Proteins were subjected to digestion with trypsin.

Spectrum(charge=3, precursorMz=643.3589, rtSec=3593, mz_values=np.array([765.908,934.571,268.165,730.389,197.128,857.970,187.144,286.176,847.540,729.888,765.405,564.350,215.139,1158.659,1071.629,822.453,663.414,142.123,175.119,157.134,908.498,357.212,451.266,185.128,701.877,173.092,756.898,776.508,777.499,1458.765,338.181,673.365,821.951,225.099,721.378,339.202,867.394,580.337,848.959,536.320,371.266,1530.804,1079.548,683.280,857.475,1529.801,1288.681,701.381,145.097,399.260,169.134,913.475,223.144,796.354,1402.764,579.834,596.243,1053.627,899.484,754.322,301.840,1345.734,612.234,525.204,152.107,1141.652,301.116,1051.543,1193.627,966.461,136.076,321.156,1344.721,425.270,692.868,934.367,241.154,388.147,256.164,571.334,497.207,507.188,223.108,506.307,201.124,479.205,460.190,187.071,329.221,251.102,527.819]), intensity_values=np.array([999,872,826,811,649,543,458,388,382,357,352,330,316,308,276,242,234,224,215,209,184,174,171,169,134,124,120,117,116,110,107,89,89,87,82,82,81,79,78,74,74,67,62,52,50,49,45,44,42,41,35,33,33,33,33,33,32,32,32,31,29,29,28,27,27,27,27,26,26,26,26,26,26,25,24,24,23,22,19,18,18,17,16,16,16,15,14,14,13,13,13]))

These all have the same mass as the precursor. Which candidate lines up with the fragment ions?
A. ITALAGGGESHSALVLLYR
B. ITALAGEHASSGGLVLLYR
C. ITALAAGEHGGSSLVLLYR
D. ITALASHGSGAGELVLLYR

ITALAGGGESHSALVLLYR, listed as A. b and y ion matches: 23 for A, 16 for B, 15 for C and 15 for D.

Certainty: 0.99
Fragment matches: Y immonium at 136.076; TA-CO internal at 145.097; AL-CO internal at 157.134; TA internal at 173.092; y1 at 175.119; AL internal at 185.128; GE internal at 187.071; a2 at 187.144; b2-H2O at 197.128; b2 at 215.139; SH internal at 225.099; ALA internal at 256.164; b3-H2O at 268.165; b3 at 286.176; GGGE internal at 301.116; y2-NH3 at 321.156; y2 at 338.181; TALA internal at 357.212; a4 at 371.266; b4 at 399.260; y3 at 451.266; y9 2+ at 536.320; y4 at 564.350; y10 2+ at 579.834; y5 at 663.414; y13-NH3 2+ at 692.868; y13 2+ at 701.381; y14-NH3 2+ at 721.378; y14 2+ at 729.888; y15-NH3 2+ at 756.898; y15 2+ at 765.405; y6 at 776.508; y16 2+ at 821.951; y7 at 847.540; y17-NH3 2+ at 848.959; y17 2+ at 857.475; y18-NH3 2+ at 899.484; y8 at 934.571; y9-H2O at 1053.627; y9 at 1071.629; y10 at 1158.659; y12 at 1344.721; y12 iso1 at 1345.734; y14 at 1458.765; y15 at 1529.801; y15 iso1 at 1530.804